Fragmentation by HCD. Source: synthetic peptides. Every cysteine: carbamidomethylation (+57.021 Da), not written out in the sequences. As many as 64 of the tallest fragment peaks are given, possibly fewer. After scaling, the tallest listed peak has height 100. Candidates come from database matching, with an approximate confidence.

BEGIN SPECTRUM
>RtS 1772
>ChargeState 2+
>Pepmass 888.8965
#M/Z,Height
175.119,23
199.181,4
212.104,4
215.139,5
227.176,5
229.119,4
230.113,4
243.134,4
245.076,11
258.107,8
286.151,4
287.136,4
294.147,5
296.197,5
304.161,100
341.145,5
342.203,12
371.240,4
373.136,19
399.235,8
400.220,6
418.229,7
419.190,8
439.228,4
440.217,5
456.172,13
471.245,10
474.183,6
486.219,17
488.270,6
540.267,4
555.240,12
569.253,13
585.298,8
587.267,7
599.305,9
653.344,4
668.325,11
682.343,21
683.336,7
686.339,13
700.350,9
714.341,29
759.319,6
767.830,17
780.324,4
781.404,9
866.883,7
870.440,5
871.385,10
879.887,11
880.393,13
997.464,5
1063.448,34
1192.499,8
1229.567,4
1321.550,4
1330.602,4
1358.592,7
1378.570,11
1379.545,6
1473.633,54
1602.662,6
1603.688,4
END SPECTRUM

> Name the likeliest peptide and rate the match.
LERGEEPWTMEDER 0.99

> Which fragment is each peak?
175.12 -> y1 | 215.14 -> a2 | 243.13 -> b2 | 245.08 -> internal ED | 286.15 -> y2-H2O | 287.14 -> y2-NH3 | 304.16 -> y2 | 371.24 -> a3 | 399.24 -> b3 | 419.19 -> y3 | 439.23 -> b4-NH3 | 585.30 -> b5 | 714.34 -> b6 | 759.32 -> y12-NH3^2 | 767.83 -> y12^2 | 780.32 -> y6 | 879.89 -> precursor-H2O^2 | 880.39 -> precursor-NH3^2 | 997.46 -> b8 | 1063.45 -> y8 | 1192.50 -> y9 | 1229.57 -> b10 | 1321.55 -> y10 | 1330.60 -> a11 | 1358.59 -> b11 | 1378.57 -> y11 | 1473.63 -> b12 | 1602.66 -> b13

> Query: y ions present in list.
y1, y2, y3, y6, y8, y9, y10, y11 and y12.

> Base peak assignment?
For m/z 304.161, the assignment is y2: the last 2 residues (ER), charge 1+.

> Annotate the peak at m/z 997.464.
At m/z 997.464 the ion is b8, which denotes the first 8 residues (LERGEEPW), charge 1+.

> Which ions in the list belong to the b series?
b2, b3, b5, b6, b8, b10, b11, b12 and b13.